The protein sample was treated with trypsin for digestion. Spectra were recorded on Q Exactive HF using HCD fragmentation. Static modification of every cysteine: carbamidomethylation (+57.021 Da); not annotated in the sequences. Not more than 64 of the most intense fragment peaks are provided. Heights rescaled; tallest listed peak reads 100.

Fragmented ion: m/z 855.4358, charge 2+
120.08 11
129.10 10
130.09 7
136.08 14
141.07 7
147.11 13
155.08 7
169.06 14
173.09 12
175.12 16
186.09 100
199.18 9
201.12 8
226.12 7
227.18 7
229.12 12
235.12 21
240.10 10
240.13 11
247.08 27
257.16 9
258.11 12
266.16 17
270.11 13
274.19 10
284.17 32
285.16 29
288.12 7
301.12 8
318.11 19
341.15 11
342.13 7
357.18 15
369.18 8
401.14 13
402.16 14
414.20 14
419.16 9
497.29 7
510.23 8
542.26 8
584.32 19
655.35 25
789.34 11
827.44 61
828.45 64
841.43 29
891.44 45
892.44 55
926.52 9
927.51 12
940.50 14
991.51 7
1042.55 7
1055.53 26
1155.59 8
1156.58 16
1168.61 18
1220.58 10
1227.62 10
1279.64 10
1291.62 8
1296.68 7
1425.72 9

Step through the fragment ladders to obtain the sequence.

Precursor: m/z 855.4358; charge: 2+; neutral mass: 1708.857 Da.

y series (read from the C-terminus; start 19.018, water plus a proton):
y1 147.11: +128.09 = K
y2 284.17: +137.06 = H
y4 497.29: +213.12 = a gap (could be G + R, or N + V, in either order)
y5 584.32: +87.03 = S
y7 841.43: +257.11 = a gap (could be A + W, or E + Q, in either order)
y8 940.50: +99.07 = V
y10 1168.61: +228.11 = a gap (could be D + L/I, or E + V, or M + P, in either order)
y11 1296.68: +128.07 = Q
y12 1425.72: +129.04 = E
From the final y ion to the whole peptide (MH+): 284.14 = a gap (could be F + H, or Q + R, in either order)

b ladder from the N-terminus, baseline proton = 1.007:
b2 186.09: +185.08 = a gap (could be A + N, or G + Q, in either order)
b3 285.16: +99.07 = V
b4 414.20: +129.04 = E
b5 542.26: +128.06 = Q
b6 655.35: +113.09 = L/I
b? 1055.53: +400.18 = residues not identified by this step

The complement of y 940.50 lies 115.02 from b 655.35: D
The complement of y 841.43 lies 186.09 from b 1055.53: W
The complement of y 584.32 lies 71.02 from b 1055.53: A

So far the sequence reads <185.08>VEQLDVWAS<213.12>HK, with masses in place of the unread parts. Mass does not tell L from I, so L stands for either.

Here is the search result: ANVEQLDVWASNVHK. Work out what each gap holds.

AN weighs 185.080, for the gap of 185.08.
NV weighs 213.111, for the gap of 213.12.
Total: 1708.853 Da calculated, 1708.857 Da from the precursor.

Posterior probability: 99%
Annotated peaks: {"129.10": "y1-H2O", "130.09": "y1-NH3", "147.11": "y1", "169.06": "b2-NH3", "186.09": "b2", "257.16": "a3", "266.16": "y2-H2O", "284.17": "y2", "285.16": "b3", "357.18": "internal VEQ", "414.20": "b4", "497.29": "y4", "542.26": "b5", "584.32": "y5", "655.35": "b6", "841.43": "y7", "940.50": "y8", "1055.53": "b9", "1168.61": "y10", "1279.64": "y11-NH3", "1296.68": "y11", "1425.72": "y12"}